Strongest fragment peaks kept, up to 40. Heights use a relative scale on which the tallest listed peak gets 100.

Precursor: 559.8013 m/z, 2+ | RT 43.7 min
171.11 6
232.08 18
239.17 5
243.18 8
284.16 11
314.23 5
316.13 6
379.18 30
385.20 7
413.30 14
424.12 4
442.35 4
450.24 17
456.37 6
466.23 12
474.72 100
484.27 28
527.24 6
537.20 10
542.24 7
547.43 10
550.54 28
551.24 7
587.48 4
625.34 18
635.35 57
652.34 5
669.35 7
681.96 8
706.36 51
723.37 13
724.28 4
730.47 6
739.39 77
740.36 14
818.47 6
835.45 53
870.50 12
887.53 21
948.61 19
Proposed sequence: AVIEAANAFGR 99%
Theoretical neutral mass: 1117.5880 Da
Precursor error: +0.0 ppm
Measured neutral mass: 1117.588 Da
Stretches of unproven order: A1-V2, A6-N7, G10-R11
Annotated peaks:
171.11 6 b2
232.08 18 y2
239.17 5 ?
243.18 8 ?
284.16 11 b3
314.23 5 ?
316.13 6 ?
379.18 30 y3
385.20 7 a4
413.30 14 b4
424.12 4 ?
442.35 4 ?
450.24 17 y4
456.37 6 a5
466.23 12 b5-18
474.72 100 y9(2+)
484.27 28 b5
527.24 6 a6
537.20 10 ?
542.24 7 ?
547.43 10 ?
550.54 28 ?
551.24 7 ?
587.48 4 ?
625.34 18 ?
635.35 57 y6
652.34 5 b7-17
669.35 7 b7
681.96 8 ?
706.36 51 y7
723.37 13 b8-17
724.28 4 b8-17 iso1
730.47 6 ?
739.39 77 ?
740.36 14 ?
818.47 6 y8-17
835.45 53 y8
870.50 12 b9-17
887.53 21 b9
948.61 19 y9

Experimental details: Sample details: organism: groundwater microbial community; material: filtered groundwater biomass; setting: high-CO2 cold-water geyser groundwater; extract: SDS protein extract, in-gel tryptic digest. The proteins had been digested by trypsin. Instrument used: LTQ Orbitrap Elite. Fragmentation used: CID. Fragment masses are of low resolution, good to about 0.5 m/z.